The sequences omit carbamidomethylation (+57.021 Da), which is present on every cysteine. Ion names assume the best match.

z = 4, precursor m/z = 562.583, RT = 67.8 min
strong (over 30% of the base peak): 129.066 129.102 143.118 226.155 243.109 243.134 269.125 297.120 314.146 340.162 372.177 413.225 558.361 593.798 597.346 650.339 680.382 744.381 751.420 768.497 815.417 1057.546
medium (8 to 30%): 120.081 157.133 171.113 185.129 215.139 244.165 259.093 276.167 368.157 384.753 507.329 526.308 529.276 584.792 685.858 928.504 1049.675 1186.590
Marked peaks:
120.081  imm F
129.102  y_1-H2O
143.118  a_2
171.113  b_2
226.155  y_2-H2O
244.165  y_2
384.753  y_7^2
507.329  int(PKPAL)
558.361  y_5
768.497  y_7
1049.675  y_10
Peptide: GIQLDGIEFPKPALPLSVKPK
Probability: 90%
Mods: none
Monoisotopic mass: 2246.3038 Da
Cleavages seen: 5 of 20
Protein: Elongation factor G (GQ588_08695, A0A857DHC2)
Protein positions: 357-377
Species: Dehalobacter restrictus
Observed mass: 2246.303 Da
Likely interfering peptide: AGNAALEELAM(+15.99)ALHTR/3 at m/z 561.95, with b_2 129.066, b_3 243.109, y_2 276.167, b_4 314.146, y_3 413.225, y_4 526.308, y_5 597.346, y_6 744.381, y_7 815.417, y_8 928.504, y_9 1057.546, y_10 1186.590

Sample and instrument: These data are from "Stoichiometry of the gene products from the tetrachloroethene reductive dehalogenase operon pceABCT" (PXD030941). The sample was sourced from Dehalobacter restrictus. Proteins were digested with trypsin. Spectra from Orbitrap Exploris 480, fragmentation method HCD.